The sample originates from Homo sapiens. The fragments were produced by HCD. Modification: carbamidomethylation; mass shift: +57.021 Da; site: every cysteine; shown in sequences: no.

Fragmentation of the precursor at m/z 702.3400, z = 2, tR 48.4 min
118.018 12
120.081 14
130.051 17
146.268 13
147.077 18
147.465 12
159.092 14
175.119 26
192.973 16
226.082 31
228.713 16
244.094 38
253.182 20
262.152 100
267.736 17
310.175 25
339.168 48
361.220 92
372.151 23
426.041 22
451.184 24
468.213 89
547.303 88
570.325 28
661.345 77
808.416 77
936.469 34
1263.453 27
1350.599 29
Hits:
- (pyro)-QLNEQFNWVSR, probability 0.99
Monoisotopic mass: 1402.6630 Da; Precursor mass error: +1.8 ppm; Bonds covered: 8 of 10; Protein's organism: Homo sapiens; Order taken from the database: Q1-N3
Assigned peaks: 262.152 y2, 361.220 y3, 468.213 b4, 547.303 y4, 661.345 y5, 808.416 y6, 339.168 b3, 244.094 NE internal, 936.469 y7, 226.082 NE-18 internal, 175.119 y1, 451.184 b4-17, 372.151 NEQ internal, 120.081 immonium F, 159.092 immonium W